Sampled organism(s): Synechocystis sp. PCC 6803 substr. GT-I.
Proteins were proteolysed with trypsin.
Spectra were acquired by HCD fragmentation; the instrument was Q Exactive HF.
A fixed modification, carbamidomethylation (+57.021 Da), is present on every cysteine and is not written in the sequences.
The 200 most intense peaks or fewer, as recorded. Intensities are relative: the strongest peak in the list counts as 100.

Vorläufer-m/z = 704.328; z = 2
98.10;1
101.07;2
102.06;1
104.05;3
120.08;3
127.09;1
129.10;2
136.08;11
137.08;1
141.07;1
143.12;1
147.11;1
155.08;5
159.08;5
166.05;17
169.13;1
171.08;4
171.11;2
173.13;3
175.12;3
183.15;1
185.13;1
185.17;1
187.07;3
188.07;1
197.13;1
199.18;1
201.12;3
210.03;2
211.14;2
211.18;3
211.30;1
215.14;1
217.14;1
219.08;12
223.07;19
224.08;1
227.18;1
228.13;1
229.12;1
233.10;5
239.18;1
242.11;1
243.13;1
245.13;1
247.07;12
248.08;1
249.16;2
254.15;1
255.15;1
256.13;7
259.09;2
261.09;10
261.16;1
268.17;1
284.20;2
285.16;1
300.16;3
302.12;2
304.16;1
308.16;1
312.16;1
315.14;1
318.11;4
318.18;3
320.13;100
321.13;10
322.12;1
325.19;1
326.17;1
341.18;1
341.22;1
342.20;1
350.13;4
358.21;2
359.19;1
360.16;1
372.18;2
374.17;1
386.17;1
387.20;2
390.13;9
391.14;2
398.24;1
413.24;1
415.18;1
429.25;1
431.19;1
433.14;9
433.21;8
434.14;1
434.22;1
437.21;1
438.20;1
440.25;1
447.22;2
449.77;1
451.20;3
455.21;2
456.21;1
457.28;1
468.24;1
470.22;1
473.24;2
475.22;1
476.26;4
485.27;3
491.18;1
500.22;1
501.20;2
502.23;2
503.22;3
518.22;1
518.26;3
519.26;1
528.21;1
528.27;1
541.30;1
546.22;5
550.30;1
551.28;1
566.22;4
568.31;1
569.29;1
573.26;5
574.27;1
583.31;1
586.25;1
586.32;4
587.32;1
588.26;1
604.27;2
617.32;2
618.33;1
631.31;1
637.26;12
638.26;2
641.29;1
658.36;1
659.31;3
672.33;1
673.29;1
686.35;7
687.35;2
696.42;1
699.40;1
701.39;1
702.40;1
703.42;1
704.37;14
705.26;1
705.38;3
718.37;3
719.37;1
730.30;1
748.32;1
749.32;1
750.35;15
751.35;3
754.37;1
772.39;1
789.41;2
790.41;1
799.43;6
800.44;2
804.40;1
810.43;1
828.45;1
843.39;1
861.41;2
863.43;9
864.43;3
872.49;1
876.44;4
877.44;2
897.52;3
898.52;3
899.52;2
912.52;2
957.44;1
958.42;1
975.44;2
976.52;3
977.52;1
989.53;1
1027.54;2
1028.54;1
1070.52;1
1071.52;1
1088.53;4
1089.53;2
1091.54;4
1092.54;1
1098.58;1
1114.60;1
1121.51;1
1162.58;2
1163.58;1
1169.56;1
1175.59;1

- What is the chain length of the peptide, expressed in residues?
  13 amino acid residues.

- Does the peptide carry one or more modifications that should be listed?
  Yes, the peptide is modified: oxidation on M13.

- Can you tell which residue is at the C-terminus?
  M, methionine.

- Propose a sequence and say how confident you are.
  {"MEELTSGLNLPGM[Oxidation]": 0.99}

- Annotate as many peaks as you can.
  y1 = 166.05; y2 = 223.07; y3 = 320.13; y4 = 433.21; y8 = 804.40; b2 = 261.09; b3 = 390.13; b4 = 503.22; b5 = 604.27; b7 = 748.32; b8 = 861.41; b9 = 975.44; b10 = 1088.53; y2-CH4SO = 159.08; y3-CH4SO = 256.13; y3-H2O = 302.12; b5-H2O = 586.25; b6-H2O = 673.29; b7-H2O = 730.30; b8-H2O = 843.39; b9-H2O = 957.44; b9-NH3 = 958.42; b10-H2O = 1070.52; a2 = 233.10; a4 = 475.22; parent-CH4SO^2 = 672.33; int. PG-CO = 127.09; int. GL-CO = 143.12; int. PG = 155.08; int. GL = 171.11; int. LP-CO = 183.15; int. LT-H2O = 197.13; int. LP = 211.14; int. LT = 215.14; int. LN = 228.13; int. EL = 243.13; int. EE = 259.09; int. LPG = 268.17; int. GLN = 285.16; int. NLP = 325.19; int. LNL = 341.22; int. LTSG = 359.19; int. EEL = 372.18; int. GLNL = 398.24; immonium E = 102.06; immonium M = 104.05; y2+i = 224.08; y3+i = 321.13; b3+i = 391.14; y4+i = 434.22; b7+i = 749.32; b10-H2O+i = 1071.52; b10+i = 1089.53

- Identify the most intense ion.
  For m/z 320.13, the assignment is y3: the last 3 residues (PGM), charge 1+.

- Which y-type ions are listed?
  y1, y2, y3, y4 and y8.

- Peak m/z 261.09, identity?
  That's b2 at m/z 261.09, in other words the first 2 residues (ME), charge 1+.